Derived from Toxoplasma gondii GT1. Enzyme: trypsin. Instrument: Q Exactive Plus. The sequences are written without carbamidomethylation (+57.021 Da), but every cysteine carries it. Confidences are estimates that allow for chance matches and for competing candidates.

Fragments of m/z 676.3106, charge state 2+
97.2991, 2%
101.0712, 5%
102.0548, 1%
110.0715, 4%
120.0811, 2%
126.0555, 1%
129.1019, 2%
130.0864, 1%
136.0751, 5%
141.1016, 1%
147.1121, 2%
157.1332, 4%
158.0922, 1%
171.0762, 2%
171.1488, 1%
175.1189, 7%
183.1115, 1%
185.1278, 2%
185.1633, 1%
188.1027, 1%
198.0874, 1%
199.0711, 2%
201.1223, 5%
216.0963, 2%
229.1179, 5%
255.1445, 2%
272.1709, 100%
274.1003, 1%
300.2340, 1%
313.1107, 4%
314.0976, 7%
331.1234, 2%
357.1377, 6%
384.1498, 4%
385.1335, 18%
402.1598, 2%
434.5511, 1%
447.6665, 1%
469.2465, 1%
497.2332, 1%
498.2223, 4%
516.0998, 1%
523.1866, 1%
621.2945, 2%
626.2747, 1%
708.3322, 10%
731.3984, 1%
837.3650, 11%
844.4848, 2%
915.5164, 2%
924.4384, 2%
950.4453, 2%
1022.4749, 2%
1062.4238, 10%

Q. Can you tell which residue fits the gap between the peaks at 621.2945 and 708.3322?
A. The gap comes to 87.0377. The residue that fits is serine (S), residue mass 87.0320.

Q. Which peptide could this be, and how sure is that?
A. QSDALESFSDPR
Chance of being right: 0.99

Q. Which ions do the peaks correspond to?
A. y2 272.1709, b4-NH3 385.1335, y7 837.3650, y6 708.3322, b10-H2O 1062.4238, y1 175.1189, b3-NH3 314.0976, a1 101.0712, b4-H2O 384.1498, internal-AL-CO 157.1332, b5-NH3 498.2223, b3-H2O 313.1107, y8 950.4453, y2-NH3 255.1445, b4 402.1598, F immonium 120.0811, b3 331.1234, y5 621.2945, b2 216.0963, b2-NH3 199.0711, internal-AL 185.1278, a2 188.1027, b6-H2O 626.2747, b2-H2O 198.0874, E immonium 102.0548, internal-SDA 274.1003, y1-NH3 158.0922, b5-H2O 497.2332

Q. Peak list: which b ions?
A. b2, b3 and b4.

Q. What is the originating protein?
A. Importin-beta N-terminal domain-containing protein (TGGT1_223540, S7UWB9), residues 415 to 426.

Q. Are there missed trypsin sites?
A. No site was missed.

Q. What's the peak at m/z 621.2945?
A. m/z 621.2945 is due to y5, that is, the last 5 residues (FSDPR), charge 1+.